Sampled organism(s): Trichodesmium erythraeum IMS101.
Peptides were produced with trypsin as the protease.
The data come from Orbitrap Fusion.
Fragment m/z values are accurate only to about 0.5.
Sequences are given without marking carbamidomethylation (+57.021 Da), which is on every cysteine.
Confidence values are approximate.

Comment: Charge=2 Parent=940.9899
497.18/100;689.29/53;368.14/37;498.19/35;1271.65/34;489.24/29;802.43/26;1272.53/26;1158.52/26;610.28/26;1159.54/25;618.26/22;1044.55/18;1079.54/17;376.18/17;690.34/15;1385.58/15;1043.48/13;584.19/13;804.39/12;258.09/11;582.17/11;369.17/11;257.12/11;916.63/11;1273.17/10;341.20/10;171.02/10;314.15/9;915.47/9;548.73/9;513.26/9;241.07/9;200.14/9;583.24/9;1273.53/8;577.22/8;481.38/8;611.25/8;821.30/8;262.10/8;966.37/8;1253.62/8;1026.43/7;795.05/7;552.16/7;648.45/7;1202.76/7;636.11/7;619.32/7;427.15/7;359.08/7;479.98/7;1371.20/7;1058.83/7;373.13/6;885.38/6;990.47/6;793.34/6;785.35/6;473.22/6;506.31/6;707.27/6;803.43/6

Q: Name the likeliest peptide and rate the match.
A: [Gln->pyro-Glu]-QGAQEILDQILAEINRS (99%)

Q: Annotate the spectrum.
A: b5+ = 497.18, y6+ = 689.29, b4+ = 368.14, b5+ 13C = 498.19, y11+ = 1271.65, y4+ = 489.24, y7+ = 802.43, y11+ 13C = 1272.53, y10+ = 1158.52, b6+ = 610.28, y5+ = 618.26, b10+ = 1079.54, y3+ = 376.18, y6+ 13C = 690.34, y9+ = 1043.48, a6+ = 582.17, b4+ 13C = 369.17, y8+ = 915.47, y9-H2O++ = 513.26, b6+ 13C = 611.25, b8-NH3+ = 821.30, y2+ = 262.10, b9+ = 966.37, y11-H2O+ = 1253.62, y5+ 13C = 619.32, y3-NH3+ = 359.08, y16++ = 885.38, y7-NH3+ = 785.35, y7+ 13C = 803.43

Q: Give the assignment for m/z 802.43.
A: The identity of the m/z 802.43 peak is y7+: the last 7 residues (LAEINRS), charge 1+.

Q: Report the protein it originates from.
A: Porphobilinogen deaminase (hemC, Q10VY0), residues 304 to 320.